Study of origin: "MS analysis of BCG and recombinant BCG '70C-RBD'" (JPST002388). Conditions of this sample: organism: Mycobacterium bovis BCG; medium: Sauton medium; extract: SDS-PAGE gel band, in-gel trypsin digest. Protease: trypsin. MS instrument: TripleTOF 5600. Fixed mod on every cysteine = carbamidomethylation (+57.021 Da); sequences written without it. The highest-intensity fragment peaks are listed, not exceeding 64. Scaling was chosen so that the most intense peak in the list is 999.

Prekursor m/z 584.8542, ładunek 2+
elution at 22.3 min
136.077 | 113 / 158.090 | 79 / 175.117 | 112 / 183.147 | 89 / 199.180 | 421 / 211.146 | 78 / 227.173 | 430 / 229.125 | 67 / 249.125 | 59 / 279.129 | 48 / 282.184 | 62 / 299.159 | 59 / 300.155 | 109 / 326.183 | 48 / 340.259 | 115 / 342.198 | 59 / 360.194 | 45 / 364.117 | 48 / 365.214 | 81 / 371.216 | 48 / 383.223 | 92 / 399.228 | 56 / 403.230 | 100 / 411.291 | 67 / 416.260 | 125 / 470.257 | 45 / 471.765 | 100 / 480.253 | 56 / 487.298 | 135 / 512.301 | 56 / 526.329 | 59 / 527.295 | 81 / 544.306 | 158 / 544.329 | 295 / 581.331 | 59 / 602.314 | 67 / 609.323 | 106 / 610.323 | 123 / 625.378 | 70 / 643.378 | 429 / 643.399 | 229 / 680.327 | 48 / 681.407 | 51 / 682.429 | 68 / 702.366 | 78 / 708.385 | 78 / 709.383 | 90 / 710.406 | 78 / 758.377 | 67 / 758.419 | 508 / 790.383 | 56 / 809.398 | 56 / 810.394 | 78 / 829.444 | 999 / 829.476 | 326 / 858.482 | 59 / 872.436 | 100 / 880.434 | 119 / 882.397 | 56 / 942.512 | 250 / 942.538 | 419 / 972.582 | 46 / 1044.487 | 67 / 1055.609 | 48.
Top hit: LLIADVGAGLAR
Conf.: very high
Modifications: none
Cleavages seen: 9 of 11
Neutral mass: 1167.694 Da
Residues whose order the peaks leave open: G9-A11
Fragment ions: 158.090 -> y1-NH3+; 175.117 -> y1+; 199.180 -> a2+; 227.173 -> b2+; 229.125 -> y2-NH3+; 300.155 -> internal IAD; 340.259 -> b3+; 399.228 -> y4-NH3+; 411.291 -> b4+; 416.260 -> y4+; 470.257 -> y5-NH3+; 471.765 -> y10++; 487.298 -> y5+; 526.329 -> b5+; 527.295 -> y6-NH3+; 544.329 -> y6+; 625.378 -> b6+; 643.399 -> y7+; 682.429 -> b7+; 758.419 -> y8+; 829.444 -> y9+; 942.538 -> y10+; 1055.609 -> y11+